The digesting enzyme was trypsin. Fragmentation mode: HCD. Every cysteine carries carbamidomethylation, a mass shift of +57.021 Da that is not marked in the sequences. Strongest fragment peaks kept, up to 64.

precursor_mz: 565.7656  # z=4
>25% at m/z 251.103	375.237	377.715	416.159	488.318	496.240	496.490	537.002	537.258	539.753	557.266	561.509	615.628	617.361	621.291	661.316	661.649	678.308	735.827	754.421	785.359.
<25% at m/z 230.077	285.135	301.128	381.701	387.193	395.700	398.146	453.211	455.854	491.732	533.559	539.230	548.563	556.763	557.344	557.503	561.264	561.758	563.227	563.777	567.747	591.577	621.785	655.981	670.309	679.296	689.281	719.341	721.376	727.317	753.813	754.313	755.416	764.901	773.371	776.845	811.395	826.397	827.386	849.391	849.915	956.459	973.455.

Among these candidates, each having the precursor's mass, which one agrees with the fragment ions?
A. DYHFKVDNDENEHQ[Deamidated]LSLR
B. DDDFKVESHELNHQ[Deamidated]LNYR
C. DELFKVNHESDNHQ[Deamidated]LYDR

Answer: A
b and y ions matched to peaks: 21 for A, 0 for B and 2 for C.

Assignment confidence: 99%
Annotated peaks: 375.237 (y3) | 488.318 (y4) | 617.361 (y5) | 754.421 (y6) | 377.715 (y6(2+)) | 563.777 (y9(2+)) | 621.291 (y10(2+)) | 678.308 (y11(2+)) | 735.827 (y12(2+)) | 785.359 (y13(2+)) | 615.628 (y15(3+)) | 661.316 (y16(3+)) | 496.240 (y16(4+)) | 537.002 (y17(4+)) | 416.159 (b3) | 563.227 (b4) | 395.700 (b6(2+)) | 453.211 (b7(2+)) | 567.747 (b9(2+)) | 689.281 (b11(2+)) | 753.813 (b12(2+)) | 548.563 (b13(3+)) | 591.577 (b14(3+)) | 727.317 (y12-NH3(2+)) | 776.845 (y13-NH3(2+)) | 398.146 (b3-H2O) | 773.371 (b6-NH3) | 251.103 (a2) | 561.264 (prec-H2O(4+)) | 561.509 (prec-NH3(4+)) | 230.077 (int. DN) | 285.135 (int. HF) | 301.128 (int. YH) | 496.490 (y16(4+) M+1) | 537.258 (y17(4+) M+1) | 561.758 (prec-NH3(4+) M+1) | 661.649 (y16(3+) M+1) | 754.313 (b12(2+) M+1)